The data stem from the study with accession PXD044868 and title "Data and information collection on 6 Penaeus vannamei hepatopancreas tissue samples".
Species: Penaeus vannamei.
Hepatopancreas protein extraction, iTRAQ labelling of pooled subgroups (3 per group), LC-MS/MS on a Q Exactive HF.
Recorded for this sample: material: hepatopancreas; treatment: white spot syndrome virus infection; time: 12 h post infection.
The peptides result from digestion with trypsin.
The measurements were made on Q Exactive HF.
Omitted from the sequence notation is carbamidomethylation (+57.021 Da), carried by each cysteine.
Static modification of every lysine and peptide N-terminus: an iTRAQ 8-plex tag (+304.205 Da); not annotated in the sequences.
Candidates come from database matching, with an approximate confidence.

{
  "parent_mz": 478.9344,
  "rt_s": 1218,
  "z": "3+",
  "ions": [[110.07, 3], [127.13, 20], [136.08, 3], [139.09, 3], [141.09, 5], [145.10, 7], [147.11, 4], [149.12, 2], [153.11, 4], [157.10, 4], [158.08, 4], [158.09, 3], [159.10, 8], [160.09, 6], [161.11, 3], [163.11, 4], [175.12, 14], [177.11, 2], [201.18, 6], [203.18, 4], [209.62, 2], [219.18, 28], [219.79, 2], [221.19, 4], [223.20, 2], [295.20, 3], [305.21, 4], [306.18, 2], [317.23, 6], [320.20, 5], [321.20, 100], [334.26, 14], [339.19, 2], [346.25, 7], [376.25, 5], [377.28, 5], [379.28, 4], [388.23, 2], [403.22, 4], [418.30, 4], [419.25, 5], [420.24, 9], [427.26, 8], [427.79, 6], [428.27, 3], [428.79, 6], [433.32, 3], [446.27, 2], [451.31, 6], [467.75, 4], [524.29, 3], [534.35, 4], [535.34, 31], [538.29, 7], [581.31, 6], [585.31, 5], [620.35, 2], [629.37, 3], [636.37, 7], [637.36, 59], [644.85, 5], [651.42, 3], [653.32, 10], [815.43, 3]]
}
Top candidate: TRDEGALNVR
Certainty: probable
Lower-ranked matches: none close
Mods: only the fixed ones | Calculated mass: 1433.7893 Da | Error: -5.5 ppm | Backbone bonds with an ion: 6 of 9 | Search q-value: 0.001 | Observed mass: 1433.781 Da
Marked peaks:
mz,ion
158.09,y1-NH3
175.12,y1
339.19,b3++
388.23,y3
467.75,b6++
524.29,b7++
581.31,b8++
629.37,y6